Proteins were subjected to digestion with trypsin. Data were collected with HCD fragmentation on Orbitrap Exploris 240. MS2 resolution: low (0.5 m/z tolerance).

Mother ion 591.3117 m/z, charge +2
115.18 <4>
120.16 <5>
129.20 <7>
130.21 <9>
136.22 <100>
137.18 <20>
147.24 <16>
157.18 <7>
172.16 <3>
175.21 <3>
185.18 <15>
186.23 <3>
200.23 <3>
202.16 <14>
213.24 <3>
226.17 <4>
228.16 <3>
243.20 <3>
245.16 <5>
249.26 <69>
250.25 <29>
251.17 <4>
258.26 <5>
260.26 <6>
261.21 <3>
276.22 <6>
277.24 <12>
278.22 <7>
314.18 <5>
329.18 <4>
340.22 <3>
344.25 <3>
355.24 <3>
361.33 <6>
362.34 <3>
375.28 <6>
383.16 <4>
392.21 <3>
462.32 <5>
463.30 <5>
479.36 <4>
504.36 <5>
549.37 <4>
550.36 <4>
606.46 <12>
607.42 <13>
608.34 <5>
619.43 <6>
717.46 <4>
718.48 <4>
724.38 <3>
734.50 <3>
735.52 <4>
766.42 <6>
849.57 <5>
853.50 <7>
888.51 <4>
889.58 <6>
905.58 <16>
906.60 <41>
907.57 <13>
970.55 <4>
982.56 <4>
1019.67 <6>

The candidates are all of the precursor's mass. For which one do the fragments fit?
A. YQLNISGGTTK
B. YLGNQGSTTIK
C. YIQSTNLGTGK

(B)
b and y ion matches: 3 for A, 9 for B and 4 for C.

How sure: 0.99
Annotation:
147.24  y1
260.26  y2
361.33  y3
462.32  y4
549.37  y5
606.46  y6
734.50  y7
905.58  y9
277.24  b2
129.20  y1-H2O
130.21  y1-NH3
717.46  y7-NH3
888.51  y9-NH3
249.26  a2